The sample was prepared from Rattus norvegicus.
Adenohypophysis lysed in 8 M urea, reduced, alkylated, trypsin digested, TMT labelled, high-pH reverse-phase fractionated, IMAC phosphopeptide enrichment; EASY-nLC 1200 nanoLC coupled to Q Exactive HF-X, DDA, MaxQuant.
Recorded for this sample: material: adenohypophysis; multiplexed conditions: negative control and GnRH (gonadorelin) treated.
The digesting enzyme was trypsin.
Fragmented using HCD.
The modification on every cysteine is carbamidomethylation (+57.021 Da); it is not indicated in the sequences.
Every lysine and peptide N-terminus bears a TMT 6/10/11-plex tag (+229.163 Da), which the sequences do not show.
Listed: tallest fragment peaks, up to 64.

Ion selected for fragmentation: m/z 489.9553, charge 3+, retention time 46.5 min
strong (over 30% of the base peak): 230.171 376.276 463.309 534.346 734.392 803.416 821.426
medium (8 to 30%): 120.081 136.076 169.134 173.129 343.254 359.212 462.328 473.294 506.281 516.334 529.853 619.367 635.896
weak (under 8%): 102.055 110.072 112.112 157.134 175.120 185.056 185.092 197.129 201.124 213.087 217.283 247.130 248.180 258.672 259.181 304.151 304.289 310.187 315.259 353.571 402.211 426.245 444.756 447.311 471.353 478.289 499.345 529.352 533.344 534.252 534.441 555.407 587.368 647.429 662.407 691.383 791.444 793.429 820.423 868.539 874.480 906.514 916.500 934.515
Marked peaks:
376.28: y1
463.31: y2
534.35: y3
647.43: y4
359.21: b1
506.28: b2
619.37: b3
734.39: b4
821.43: b5
934.52: b6
516.33: y3-H2O
258.67: y3-H2O 2+
803.42: b5-H2O
916.50: b6-H2O
478.29: a2
793.43: a5
906.51: a6
173.13: int. SL-CO
201.12: int. SL
102.06: E immonium
120.08: F immonium
230.17: tag ion
Candidate: EFLDSLASK
Probability: 99%
Molecular formula: C61[13C]8H112N12[15N]2O20; Error: +3.7 ppm; Explained intensity: 68%; Cleavages seen: 8 of 8; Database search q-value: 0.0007; Species: Rattus norvegicus; Measured neutral mass: 1466.844 Da; Stretches of unproven order: none